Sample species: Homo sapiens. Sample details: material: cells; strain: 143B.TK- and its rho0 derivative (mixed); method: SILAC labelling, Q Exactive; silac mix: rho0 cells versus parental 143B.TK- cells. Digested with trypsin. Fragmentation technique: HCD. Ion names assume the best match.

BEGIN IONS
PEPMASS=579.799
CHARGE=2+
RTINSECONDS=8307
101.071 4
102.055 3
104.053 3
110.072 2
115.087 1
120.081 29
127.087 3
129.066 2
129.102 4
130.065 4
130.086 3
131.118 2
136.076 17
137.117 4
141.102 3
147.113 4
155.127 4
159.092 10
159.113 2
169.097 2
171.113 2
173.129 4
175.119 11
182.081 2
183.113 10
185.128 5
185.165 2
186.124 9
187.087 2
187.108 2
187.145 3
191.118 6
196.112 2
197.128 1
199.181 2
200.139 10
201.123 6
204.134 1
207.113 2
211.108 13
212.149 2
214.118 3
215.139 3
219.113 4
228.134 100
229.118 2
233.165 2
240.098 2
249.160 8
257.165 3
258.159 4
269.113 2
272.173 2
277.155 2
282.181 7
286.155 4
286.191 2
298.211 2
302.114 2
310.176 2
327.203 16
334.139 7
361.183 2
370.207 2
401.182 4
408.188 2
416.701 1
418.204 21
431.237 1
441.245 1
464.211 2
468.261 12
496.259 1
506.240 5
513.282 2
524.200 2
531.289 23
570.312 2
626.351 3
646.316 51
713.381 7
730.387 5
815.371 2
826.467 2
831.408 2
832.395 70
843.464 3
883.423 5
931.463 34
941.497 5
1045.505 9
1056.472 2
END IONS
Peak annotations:
175.119,y1+ +R
361.183,y3+ +GQ[+0.9840]
418.204,y4+ +G
531.289,y5+ +I
646.316,y6+ +D
832.395,y7+ +W
416.701,y7++
931.463,y8+ +V
1045.505,y9+ +N
228.134,b2+ +LN
327.203,b3+ +V
513.282,b4+ +W
401.182,y4-NH3+
815.371,y7-NH3+
408.188,y7-NH3++
211.108,b2-NH3+
310.176,b3-NH3+
496.259,b4-NH3+
200.139,a2+
171.113,int IG
186.124,int NV-CO
201.123,int DI-CO
214.118,int NV
229.118,int DI
258.159,int VW-CO
286.155,int VW
302.114,int WD
159.092,imm W
Likeliest peptide: LNVWDIGGQ[+0.9840]R
Match probability: 99%
Runners-up: nothing close
Modifications: deamidation on Q9
Theoretical neutral mass: 1157.5829 Da